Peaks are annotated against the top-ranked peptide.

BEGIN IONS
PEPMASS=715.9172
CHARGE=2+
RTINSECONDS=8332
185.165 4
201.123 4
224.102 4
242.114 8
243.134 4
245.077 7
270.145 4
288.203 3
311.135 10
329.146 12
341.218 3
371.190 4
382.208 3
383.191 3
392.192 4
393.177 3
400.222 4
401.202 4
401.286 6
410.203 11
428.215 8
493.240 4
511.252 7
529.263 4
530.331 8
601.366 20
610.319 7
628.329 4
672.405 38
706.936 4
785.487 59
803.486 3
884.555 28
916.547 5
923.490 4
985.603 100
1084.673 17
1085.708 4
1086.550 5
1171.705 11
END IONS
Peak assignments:
288.203  y2
401.286  y3
530.331  y4
601.366  y5
672.405  y6
785.487  y7
884.555  y8
985.603  y9
1084.673  y10
1171.705  y11
242.114  b3-H2O
329.146  b4-H2O
428.215  b5-H2O
529.263  b6-H2O
628.329  b7-H2O
201.123  VT internal
243.134  EL internal
Match: GTTSVTVLAAELLR
How sure: 99%
Also possible: none found
Formula: C62H111N17O21; Precursor mass error: +4.1 ppm; Bonds covered: 10 of 13; Source protein: T-complex protein 1 subunit beta (CCT2, P78371); Protein positions: 98-111; Organism: Homo sapiens; Measured neutral mass: 1429.820 Da

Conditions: Derived from Homo sapiens. Recorded for this sample: run type: fraction series; material: cell lysate tryptic digest; method: 2D SCX-RP UHPLC-MS/MS, long gradients; fraction: SCX 10 mM salt step. Frag. method: HCD.